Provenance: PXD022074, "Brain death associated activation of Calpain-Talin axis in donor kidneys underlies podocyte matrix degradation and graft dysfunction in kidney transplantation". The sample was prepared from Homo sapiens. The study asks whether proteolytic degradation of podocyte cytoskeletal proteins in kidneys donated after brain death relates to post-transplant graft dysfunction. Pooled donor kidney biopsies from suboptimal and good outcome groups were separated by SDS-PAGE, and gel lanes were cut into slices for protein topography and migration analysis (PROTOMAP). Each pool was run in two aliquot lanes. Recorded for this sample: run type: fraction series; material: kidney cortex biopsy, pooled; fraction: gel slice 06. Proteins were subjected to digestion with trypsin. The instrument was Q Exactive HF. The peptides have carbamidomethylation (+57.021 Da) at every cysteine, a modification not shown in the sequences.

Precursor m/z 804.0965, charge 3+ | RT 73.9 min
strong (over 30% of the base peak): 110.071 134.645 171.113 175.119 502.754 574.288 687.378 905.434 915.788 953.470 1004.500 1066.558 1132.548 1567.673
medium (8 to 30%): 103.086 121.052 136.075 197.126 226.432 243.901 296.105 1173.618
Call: (ac)-KFDVNTSAVQVLIEHIGNLDR, probability 0.35
Measured neutral mass: 2409.268 Da
Peak identities: 175.12 -> y1 +R, 574.29 -> y5, 687.38 -> y6 +I, 953.47 -> y8 +EH, 1066.56 -> y9 +I, 171.11 -> b1 +(ac)-K, 905.43 -> b8, 1004.50 -> b9 +V, 502.75 -> b9^2+, 1132.55 -> b10 +Q, 110.07 -> H immonium